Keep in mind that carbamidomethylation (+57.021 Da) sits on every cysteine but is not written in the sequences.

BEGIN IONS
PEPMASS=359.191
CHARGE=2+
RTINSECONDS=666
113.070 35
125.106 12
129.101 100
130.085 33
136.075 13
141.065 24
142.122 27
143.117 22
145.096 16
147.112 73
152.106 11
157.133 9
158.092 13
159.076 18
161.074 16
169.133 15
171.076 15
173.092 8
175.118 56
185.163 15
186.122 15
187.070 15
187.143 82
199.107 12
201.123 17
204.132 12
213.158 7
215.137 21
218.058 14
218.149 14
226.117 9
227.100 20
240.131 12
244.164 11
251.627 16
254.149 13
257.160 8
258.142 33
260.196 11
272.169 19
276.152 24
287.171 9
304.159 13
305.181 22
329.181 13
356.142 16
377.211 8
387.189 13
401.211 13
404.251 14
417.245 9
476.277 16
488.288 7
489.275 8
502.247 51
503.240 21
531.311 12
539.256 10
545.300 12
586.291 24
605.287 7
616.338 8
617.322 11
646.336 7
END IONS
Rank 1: ADALEAK
Probability: 0.90
Modified residues: none | Molecular formula: C30H52N8O12 | Matched intensity: 24% | Bonds covered: 4 of 6 | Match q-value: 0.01 | Protein: Bromodomain adjacent to zinc finger domain protein 1A (BAZ1A, Q9NRL2) | Organism: Homo sapiens | Precursor neutral mass: 716.367 Da
Annotation: 129.10 [y1-H2O]; 130.09 [y1-NH3]; 147.11 [y1]; 159.08 [a2]; 187.07 [b2]; 201.12 [y2-NH3]; 218.15 [y2]; 329.18 [y3-H2O]; 531.31 [y5]; 646.34 [y6]

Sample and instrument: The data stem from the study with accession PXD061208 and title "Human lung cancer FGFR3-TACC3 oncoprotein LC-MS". The sample material stems from Homo sapiens. Sample conditions: strain: A549; material: cell lysate immunoprecipitate; extract: anti-FLAG immunoprecipitation. Digested with trypsin. Fragmentation by HCD; spectra measured on Orbitrap Exploris 480.